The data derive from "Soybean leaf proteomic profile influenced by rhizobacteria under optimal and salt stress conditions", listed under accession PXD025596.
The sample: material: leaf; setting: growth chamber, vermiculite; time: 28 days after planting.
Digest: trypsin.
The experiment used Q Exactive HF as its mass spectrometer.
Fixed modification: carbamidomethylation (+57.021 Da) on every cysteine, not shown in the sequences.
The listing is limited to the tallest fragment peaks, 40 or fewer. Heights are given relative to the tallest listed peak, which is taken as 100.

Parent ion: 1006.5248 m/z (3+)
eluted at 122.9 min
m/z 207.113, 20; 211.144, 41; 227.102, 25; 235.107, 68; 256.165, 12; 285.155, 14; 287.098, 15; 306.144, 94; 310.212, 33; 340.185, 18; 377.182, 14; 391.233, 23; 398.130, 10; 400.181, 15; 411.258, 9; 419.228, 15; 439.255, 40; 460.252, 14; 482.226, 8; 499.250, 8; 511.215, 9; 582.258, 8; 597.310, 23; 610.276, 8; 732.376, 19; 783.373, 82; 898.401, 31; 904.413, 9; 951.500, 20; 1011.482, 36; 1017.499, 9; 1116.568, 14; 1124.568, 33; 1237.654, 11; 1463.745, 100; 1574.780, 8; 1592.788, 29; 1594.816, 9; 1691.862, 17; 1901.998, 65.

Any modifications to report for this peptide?
Modifications to report: none.

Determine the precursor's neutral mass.
Result 3016.553 Da; calc: (m/z − 1.00728) × 3.

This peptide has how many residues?
It contains 28 residues.

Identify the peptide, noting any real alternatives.
YAAIAQDNGLVPIVEPEILLDGEHGIDR
Estimated confidence: 99%

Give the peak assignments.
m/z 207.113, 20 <a2>; 211.144, 41 <int. PI>; 227.102, 25 <int. EP>; 235.107, 68 <b2>; 256.165, 12 <int. AAI>; 285.155, 14 <int. NGL>; 287.098, 15 <int. DNG>; 306.144, 94 <b3>; 310.212, 33 <int. LVP>; 340.185, 18 <int. PEI>; 377.182, 14 <?>; 391.233, 23 <a4>; 398.130, 10 <?>; 400.181, 15 <int. DNGL>; 411.258, 9 <?>; 419.228, 15 <b4>; 439.255, 40 <int. PIVE>; 460.252, 14 <y4>; 482.226, 8 <?>; 499.250, 8 <?>; 511.215, 9 <?>; 582.258, 8 <?>; 597.310, 23 <y5>; 610.276, 8 <?>; 732.376, 19 <y13^2+>; 783.373, 82 <y7>; 898.401, 31 <y8>; 904.413, 9 <b9>; 951.500, 20 <y17^2+>; 1011.482, 36 <y9>; 1017.499, 9 <b10>; 1116.568, 14 <b11>; 1124.568, 33 <y10>; 1237.654, 11 <y11>; 1463.745, 100 <y13>; 1574.780, 8 <y14-H2O>; 1592.788, 29 <y14>; 1594.816, 9 <?>; 1691.862, 17 <y15>; 1901.998, 65 <y17>.